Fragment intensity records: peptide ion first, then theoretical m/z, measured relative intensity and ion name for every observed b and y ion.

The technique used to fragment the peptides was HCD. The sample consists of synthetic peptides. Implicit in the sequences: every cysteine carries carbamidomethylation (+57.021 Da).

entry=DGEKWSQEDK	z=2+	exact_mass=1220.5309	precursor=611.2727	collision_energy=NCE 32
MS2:
147.113	323 [y1]
173.056	169 [b2]
262.140	562 [y2]
302.098	120 [b3]
391.182	163 [y3]
430.193	69 [b4]
460.727	274 [y7(2+)]
519.241	103 [y4]
525.249	52 [y8(2+)]
553.759	667 [y9(2+)]
606.273	614 [y5]
616.273	212 [b5]
703.305	68 [b6]
792.352	999 [y6]
920.447	263 [y7]
960.406	57 [b8]
1049.490	48 [y8]
1075.433	155 [b9]

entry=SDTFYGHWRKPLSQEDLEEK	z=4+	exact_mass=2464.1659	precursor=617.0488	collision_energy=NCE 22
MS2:
147.113	11 [y1]
203.066	245 [b2]
276.155	73 [y2]
304.114	81 [b3]
553.290	13 [y13(3+)]
611.629	81 [b15(3+)]
617.983	118 [y15(3+)]
633.309	27 [y5]
649.971	43 [b16(3+)]
658.341	12 [y11(2+)]
672.338	334 [y16(3+)]
721.360	411 [y17(3+)]
730.680	84 [b18(3+)]
755.043	999 [y18(3+)]
762.352	29 [y6]
773.694	17 [b19(3+)]
793.385	170 [y19(3+)]
829.431	16 [y13(2+)]

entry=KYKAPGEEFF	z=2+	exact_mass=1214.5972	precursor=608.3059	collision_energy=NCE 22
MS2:
166.086	151 [y1]
292.166	78 [b2]
313.155	277 [y2]
387.711	17 [b7(2+)]
420.261	108 [b3]
442.197	35 [y3]
452.232	159 [b8(2+)]
491.298	242 [b4]
525.766	999 [b9(2+)]
588.350	11 [b5]
645.372	13 [b6]
725.314	359 [y6]
774.414	109 [b7]
796.351	149 [y7]
903.457	302 [b8]
924.446	128 [y8]
1050.526	148 [b9]
1087.510	271 [y9]

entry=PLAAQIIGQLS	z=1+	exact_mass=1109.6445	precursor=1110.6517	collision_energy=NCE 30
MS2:
106.050	3 [y1]
211.144	123 [b2]
219.134	8 [y2]
282.181	310 [b3]
347.193	8 [y3]
353.218	307 [b4]
404.214	10 [y4]
481.277	978 [b5]
517.298	28 [y5]
594.361	999 [b6]
630.382	20 [y6]
707.445	266 [b7]
758.441	11 [y7]
764.466	81 [b8]
829.478	3 [y8]
892.525	155 [b9]
1005.609	68 [b10]

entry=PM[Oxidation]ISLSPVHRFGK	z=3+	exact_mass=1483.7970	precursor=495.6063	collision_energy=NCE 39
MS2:
147.113	559 [y1]
204.134	160 [y2]
245.095	701 [b2]
254.156	62 [y4(2+)]
322.685	251 [y5(2+)]
351.203	82 [y3]
358.180	221 [b3]
420.746	302 [y7(2+)]
445.212	277 [b4]
464.262	221 [y8(2+)]
507.304	223 [y4]
558.296	116 [b5]
564.320	167 [y10(2+)]
620.862	75 [y11(2+)]
644.363	999 [y5]
694.379	65 [y12(2+)]
743.431	246 [y6]
840.484	691 [y7]
927.516	222 [y8]
1040.600	61 [y9]
1127.632	156 [y10]

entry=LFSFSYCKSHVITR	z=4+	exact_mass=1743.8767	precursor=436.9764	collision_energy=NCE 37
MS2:
175.119	344 [y1]
261.160	67 [b2]
276.167	255 [y2]
313.193	100 [y5(2+)]
348.192	17 [b3]
356.709	67 [y6(2+)]
388.538	19 [y9(3+)]
389.251	521 [y3]
417.549	20 [y10(3+)]
420.756	146 [y7(2+)]
488.319	484 [y4]
500.771	471 [y8(2+)]
582.292	196 [b5]
582.303	196 [y9(2+)]
625.378	485 [y5]
625.819	346 [y10(2+)]
699.353	68 [y11(2+)]
712.410	999 [y6]
742.869	35 [y12(2+)]
840.505	419 [y7]
1000.536	310 [y8]
1163.599	56 [y9]
1250.631	42 [y10]

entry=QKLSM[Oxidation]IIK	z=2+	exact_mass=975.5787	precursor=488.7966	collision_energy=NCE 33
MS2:
147.113	999 [y1]
257.161	47 [b2]
260.197	323 [y2]
370.245	60 [b3]
373.281	91 [y3]
424.767	73 [y7(2+)]
520.316	79 [y4]
604.312	26 [b5]
607.348	451 [y5]
717.396	31 [b6]
720.432	616 [y6]
830.480	28 [b7]
848.527	44 [y7]